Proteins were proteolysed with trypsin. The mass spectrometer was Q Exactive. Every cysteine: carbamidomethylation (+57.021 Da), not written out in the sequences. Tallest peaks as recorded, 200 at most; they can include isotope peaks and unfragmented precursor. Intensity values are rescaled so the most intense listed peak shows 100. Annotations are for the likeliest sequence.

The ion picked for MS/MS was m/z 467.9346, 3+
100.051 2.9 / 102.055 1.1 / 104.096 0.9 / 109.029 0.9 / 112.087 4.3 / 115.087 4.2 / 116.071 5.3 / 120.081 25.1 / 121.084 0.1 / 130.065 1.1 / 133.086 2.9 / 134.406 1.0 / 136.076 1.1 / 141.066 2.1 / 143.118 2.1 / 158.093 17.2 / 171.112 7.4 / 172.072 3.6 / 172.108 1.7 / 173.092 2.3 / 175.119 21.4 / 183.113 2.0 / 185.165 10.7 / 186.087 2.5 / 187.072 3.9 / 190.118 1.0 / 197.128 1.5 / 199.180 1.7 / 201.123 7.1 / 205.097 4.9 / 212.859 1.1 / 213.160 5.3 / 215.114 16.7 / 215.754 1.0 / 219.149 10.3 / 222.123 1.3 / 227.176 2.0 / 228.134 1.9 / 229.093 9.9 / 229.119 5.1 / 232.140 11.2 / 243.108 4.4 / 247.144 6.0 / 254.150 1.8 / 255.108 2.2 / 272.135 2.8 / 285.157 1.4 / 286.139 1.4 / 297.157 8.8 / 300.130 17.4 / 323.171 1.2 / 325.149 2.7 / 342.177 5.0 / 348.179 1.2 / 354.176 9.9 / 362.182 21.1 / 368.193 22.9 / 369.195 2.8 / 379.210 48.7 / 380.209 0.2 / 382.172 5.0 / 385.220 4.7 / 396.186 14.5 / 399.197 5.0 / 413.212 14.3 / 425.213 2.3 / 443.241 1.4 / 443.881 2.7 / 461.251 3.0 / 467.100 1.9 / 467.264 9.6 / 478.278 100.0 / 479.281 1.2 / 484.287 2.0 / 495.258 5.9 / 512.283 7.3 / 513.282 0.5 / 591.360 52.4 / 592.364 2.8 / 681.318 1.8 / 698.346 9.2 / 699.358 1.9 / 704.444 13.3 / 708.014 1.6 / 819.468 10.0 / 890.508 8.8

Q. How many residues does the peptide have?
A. It has 14 residues.

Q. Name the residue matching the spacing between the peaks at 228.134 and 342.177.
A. Gap of 114.043 observed, consistent with residue mass 114.043 for asparagine (N).

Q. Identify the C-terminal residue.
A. Arginine, i.e. R.

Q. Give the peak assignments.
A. 175.119 is y1+ +R; 232.140 is y2+ +G; 379.210 is y3+ +F; 478.278 is y4+ +V; 591.360 is y5+ +I; 704.444 is y6+ +I; 819.468 is y7+ +D; 890.508 is y8+ +A; 171.112 is b2+ +LG; 228.134 is b3+ +G; 342.177 is b4+ +N; 413.212 is b5+ +A; 512.283 is b6+ +V; 698.346 is b8+ +AD; 158.093 is y1-NH3+; 215.114 is y2-NH3+; 362.182 is y3-NH3+; 461.251 is y4-NH3+; 325.149 is b4-NH3+; 396.186 is b5-NH3+; 495.258 is b6-NH3+; 681.318 is b8-NH3+; 143.118 is a2+; 385.220 is a5+; 484.287 is a6+; 172.072 is internal GN; 185.165 is internal IV-CO; 186.087 is internal NA; 187.072 is internal AD; 199.180 is internal II-CO; 201.123 is internal DI-CO; 205.097 is internal FG; 213.160 is internal IV; 219.149 is internal VF-CO; 227.176 is internal II; 229.093 is internal GGN; 229.119 is internal DI; 243.108 is internal GNA; 247.144 is internal VF; 285.157 is internal NAV; 286.139 is internal VAD; 300.130 is internal GGNA; 112.087 is R-NH3 immonium; 120.081 is F immonium; 121.084 is F immonium M+1; 380.209 is y3+ M+1; 479.281 is y4+ M+1; 513.282 is b6+ M+1; 592.364 is y5+ M+1

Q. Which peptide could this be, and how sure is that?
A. LGGNAVADIIVFGR
Estimated probability: 0.99

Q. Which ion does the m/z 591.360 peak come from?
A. mz=591.360; ion=y5+; description=the last 5 residues (IVFGR), charge 1+